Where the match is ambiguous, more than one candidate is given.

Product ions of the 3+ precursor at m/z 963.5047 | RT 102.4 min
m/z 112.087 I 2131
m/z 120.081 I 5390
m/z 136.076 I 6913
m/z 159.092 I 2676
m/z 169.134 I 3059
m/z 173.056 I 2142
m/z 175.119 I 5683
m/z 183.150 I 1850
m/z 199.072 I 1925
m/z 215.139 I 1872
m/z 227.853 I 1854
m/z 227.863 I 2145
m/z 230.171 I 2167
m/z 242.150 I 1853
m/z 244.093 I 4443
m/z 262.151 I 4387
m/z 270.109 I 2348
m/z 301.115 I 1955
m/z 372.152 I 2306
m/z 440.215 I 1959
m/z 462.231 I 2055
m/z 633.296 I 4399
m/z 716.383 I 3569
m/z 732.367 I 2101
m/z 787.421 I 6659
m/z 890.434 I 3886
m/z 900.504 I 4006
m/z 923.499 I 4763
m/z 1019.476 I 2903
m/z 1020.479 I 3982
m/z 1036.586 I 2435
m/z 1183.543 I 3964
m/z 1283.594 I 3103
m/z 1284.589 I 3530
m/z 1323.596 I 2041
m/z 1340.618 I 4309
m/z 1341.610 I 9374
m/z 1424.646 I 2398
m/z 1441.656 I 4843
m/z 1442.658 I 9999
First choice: [+229.1629]-EPPYAIQESGYAGFLLPVEIYFR (probable)
Modifications: a TMT 6/10/11-plex tag on the N-terminus; Elemental formula: C136[13C]4H203N28[15N]O37; Calculated monoisotopic mass: 2887.4999 Da; Intensity explained: 30%; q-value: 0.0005; Source protein: ENL/AF9-related, isoform B (ear, A0A0B4KG69); Residues: 66-88; Residues whose order the peaks leave open: E1-Y4, Q7-L15, P17-F22
Interpreted peaks: 112.087 [Imm-R-NH3], 120.081 [Imm-F], 136.076 [Imm-Y], 175.119 [y1], 230.171 [cleaved tag], 716.383 [b4], 787.421 [b5], 900.504 [b6], 923.499 [y7], 1036.586 [y8]

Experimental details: Species: Drosophila melanogaster. The sample: extract: iPOND streptavidin pull-down of EdU-labelled nascent chromatin; multiplexed conditions: EdU pulse and thymidine chase replicates. Proteolytic enzyme: trypsin. The method of fragmentation was HCD.